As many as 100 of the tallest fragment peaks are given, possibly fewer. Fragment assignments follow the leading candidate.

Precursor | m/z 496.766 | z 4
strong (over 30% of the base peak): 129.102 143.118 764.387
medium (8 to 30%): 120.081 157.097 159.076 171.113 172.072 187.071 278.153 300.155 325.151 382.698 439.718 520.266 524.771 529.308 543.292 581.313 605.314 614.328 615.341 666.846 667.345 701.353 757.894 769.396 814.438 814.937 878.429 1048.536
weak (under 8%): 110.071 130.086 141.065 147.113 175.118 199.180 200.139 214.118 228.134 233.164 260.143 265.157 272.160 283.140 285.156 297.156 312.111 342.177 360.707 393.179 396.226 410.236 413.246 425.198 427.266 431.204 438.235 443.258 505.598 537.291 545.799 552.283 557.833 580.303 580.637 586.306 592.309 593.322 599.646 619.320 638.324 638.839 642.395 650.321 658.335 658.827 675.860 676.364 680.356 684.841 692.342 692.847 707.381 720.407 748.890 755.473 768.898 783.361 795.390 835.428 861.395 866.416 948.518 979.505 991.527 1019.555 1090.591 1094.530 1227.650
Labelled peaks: y1 at 147.113; y2 at 278.153; y3 at 393.179; y5 at 592.309; y6 at 720.407; y6^2 at 360.707; y7 at 835.428; y8 at 948.518; y9 at 1019.555; y10 at 1090.591; y10^2 at 545.799; y11 at 1227.650; y11^2 at 614.328; y12^2 at 701.353; y13^2 at 757.894; y13^3 at 505.598; y14^2 at 814.438; y14^3 at 543.292; y15^3 at 586.306; y16^3 at 605.314; b2 at 171.113; b3 at 228.134; y1-18 at 129.102; y1-17 at 130.086; y2-18 at 260.143; y10-17^2 at 537.291; y12-18^2 at 692.342; y13-18^2 at 748.890; a2 at 143.118; a3 at 200.139; IGE internal at 300.155; LC[+71.0371]H internal at 425.198; DKAK internal at 443.258; imm. H at 110.071; y12-18^2 M+1 at 692.847; y14^2 M+1 at 814.937
Plausible peptides:
1. GIGEILC[+71.0371]HAAIDKAKDMK (90%)
Calculated monoisotopic mass: 1983.0282 Da
Explained intensity: 49%
Bond coverage: 15 of 17
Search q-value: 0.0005
From protein: Transcriptional regulator, MarR family with acetyltransferase activity (Amuc_0834, B2UQD2)
Organism: Akkermansia muciniphila
Measured neutral mass: 1983.035 Da
Residues the ladder does not order: G1-I2, A14-K15

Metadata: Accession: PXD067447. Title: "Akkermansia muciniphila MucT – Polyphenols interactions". Source species: Akkermansia muciniphila ATCC BAA-835. Sample details: strain: MucT (ATCC BAA-835); material: cells; medium: basal medium; treatment: vehicle control; time: 21 h. Proteolysis: trypsin. Fragmentation: HCD; instrument: Orbitrap Exploris 480.